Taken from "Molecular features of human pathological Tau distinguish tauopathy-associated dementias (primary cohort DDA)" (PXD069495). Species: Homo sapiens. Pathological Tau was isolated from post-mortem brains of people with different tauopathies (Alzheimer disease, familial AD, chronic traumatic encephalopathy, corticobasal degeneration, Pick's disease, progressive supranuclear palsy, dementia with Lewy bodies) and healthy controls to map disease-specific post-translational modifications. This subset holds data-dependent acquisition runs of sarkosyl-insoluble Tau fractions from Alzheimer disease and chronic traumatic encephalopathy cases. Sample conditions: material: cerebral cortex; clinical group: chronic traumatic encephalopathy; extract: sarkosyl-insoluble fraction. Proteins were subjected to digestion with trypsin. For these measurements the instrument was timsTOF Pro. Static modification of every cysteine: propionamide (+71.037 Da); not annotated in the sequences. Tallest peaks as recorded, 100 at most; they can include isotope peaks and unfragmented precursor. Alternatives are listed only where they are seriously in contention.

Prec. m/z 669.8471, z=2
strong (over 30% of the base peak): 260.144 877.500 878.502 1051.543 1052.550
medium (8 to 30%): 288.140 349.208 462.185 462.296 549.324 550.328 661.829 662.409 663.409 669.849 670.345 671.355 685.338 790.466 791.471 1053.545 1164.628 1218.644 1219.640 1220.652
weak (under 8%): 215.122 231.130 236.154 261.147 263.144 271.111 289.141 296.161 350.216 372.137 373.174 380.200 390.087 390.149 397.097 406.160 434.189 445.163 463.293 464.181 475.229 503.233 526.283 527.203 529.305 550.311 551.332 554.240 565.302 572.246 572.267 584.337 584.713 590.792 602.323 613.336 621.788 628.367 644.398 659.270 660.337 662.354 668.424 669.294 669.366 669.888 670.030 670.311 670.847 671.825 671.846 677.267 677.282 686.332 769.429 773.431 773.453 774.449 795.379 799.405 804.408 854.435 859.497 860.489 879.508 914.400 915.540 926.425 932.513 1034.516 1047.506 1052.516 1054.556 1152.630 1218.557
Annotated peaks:
349.21  y3 +TTK
462.30  y4 +L
549.32  y5 +S
662.41  y6 +L
790.47  y7 +Q
877.50  y8 +S
1051.54  y9 +C
526.28  y9²⁺
1164.63  y10 +I
288.14  b2 +CI
462.19  b3 +C
677.27  b5 +SQ
231.13  y2-NH3
644.40  y6-H2O
773.43  y7-NH3
859.50  y8-H2O
1034.52  y9-NH3
659.27  b5-H2O
260.14  a2
434.19  a3
261.15  a2 isotope
289.14  b2 isotope
550.33  y5 isotope
551.33  y5 2nd isotope
663.41  y6 isotope
791.47  y7 isotope
878.50  y8 isotope
879.51  y8 2nd isotope
1052.55  y9 isotope
1053.55  y9 2nd isotope
1054.56  y9 3rd isotope
Putative peptide: CICSQLSLTTK [99%]
Modifications: only the fixed ones; Formula: C55H99N15O19S2; Bond coverage: 8 of 10; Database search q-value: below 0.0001; Species: Homo sapiens; Neutral mass: 1337.680 Da; Residues the ladder does not order: T9-K11